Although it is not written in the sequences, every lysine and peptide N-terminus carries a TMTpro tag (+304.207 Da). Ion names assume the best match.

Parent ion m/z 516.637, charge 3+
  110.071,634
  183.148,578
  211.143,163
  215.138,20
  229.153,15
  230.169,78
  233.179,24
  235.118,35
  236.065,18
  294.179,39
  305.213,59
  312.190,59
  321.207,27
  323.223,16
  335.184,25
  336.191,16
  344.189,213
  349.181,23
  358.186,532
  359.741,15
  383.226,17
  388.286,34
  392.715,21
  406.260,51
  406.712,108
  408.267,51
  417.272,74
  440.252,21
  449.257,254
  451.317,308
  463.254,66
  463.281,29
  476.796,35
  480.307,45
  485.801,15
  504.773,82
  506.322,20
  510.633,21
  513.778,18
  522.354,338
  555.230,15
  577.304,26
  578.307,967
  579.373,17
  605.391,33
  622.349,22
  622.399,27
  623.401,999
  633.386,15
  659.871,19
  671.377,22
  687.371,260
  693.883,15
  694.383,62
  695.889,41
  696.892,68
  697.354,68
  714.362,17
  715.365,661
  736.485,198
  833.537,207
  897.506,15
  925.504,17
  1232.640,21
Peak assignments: 451.317 = y1; 522.354 = y2; 623.401 = y3; 736.485 = y4; 833.537 = y5; 417.272 = y5++; 485.801 = y6++; 406.260 = b1; 463.281 = b2; 578.307 = b3; 715.365 = b4; 358.186 = b4++; 406.712 = b5++; 925.504 = b6; 463.254 = b6++; 513.778 = b7++; 605.391 = y3-H2O; 359.741 = y4-H2O++; 408.267 = y5-H2O++; 476.796 = y6-H2O++; 697.354 = b4-H2O; 349.181 = b4-H2O++; 504.773 = b7-H2O++; 687.371 = a4; 897.506 = a6; 510.633 = prec-H2O+++; 183.148 = internal PI-CO; 211.143 = internal PI; 215.138 = internal IT; 235.118 = internal HP; 294.179 = internal PIT-H2O; 312.190 = internal PIT; 383.226 = internal PITA; 110.071 = immonium H; 305.213 = tag ion
Assignment: TGDHPITAK
Reliability: firm, 99%
Competing matches: n/a
Mods: only the fixed ones
Monoisotopic mass: 1546.8964 Da
Backbone bonds with an ion: 8 of 8
Termini: one end was not made by the enzyme

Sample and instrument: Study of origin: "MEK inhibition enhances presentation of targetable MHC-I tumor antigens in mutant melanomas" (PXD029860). The sample under study is from Homo sapiens. Conditions of this sample: strain: SK-MEL-28; material: melanoma cells. Protease: trypsin. Acquired on Orbitrap Exploris 480 with HCD.